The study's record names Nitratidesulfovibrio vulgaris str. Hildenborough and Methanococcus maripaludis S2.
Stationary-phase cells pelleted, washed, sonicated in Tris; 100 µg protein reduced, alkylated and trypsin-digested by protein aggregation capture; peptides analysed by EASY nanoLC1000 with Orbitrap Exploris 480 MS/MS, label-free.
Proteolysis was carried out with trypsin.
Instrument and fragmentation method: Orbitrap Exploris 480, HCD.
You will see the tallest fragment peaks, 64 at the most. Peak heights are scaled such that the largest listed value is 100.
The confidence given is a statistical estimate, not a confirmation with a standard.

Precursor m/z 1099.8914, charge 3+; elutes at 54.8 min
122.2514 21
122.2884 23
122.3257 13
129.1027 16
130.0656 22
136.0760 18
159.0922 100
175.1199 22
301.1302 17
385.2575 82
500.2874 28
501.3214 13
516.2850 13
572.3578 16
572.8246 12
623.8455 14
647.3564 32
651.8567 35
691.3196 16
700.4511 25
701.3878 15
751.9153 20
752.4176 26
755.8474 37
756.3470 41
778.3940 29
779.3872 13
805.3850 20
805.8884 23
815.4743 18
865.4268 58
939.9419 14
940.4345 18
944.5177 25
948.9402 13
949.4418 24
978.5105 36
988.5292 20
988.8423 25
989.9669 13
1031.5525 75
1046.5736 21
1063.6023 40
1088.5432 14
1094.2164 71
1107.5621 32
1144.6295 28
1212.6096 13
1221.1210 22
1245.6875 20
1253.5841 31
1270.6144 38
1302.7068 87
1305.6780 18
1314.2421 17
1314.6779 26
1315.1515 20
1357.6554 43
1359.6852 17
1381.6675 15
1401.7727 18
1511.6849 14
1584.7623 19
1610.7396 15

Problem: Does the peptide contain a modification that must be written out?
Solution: Modifications to report: none.

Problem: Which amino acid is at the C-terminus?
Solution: R, arginine.

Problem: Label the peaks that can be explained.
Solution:
- imm(Y), 136.0760
- y1, 175.1199
- y5, 501.3214
- y10(2+), 516.2850
- y6, 572.3578
- y11(2+), 572.8246
- y13(2+), 651.8567
- b12(2+), 691.3196
- y7, 700.4511
- y14(2+), 701.3878
- y15(2+), 751.9153
- y15(2+) iso1, 752.4176
- b13(2+), 755.8474
- b13(2+) iso1, 756.3470
- b14(2+), 805.3850
- b14(2+) iso1, 805.8884
- y8, 815.4743
- b17-H2O(2+), 939.9419
- b17-NH3(2+), 940.4345
- y9, 944.5177
- b17(2+), 948.9402
- b17(2+) iso1, 949.4418
- b18-NH3(2+), 989.9669
- y10, 1031.5525
- precursor-NH3(3+), 1094.2164
- y11, 1144.6295
- y12, 1245.6875
- b11, 1253.5841
- y13, 1302.7068
- y14, 1401.7727

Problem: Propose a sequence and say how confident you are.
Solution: {"GYDTAEVDRFVQEVADTVGTLSEDKAALAAR": "99%"}

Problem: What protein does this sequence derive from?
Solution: Cell division initiation protein DivIVA (divIVA, Q72CB0, Nitratidesulfovibrio vulgaris), residues 19 to 49.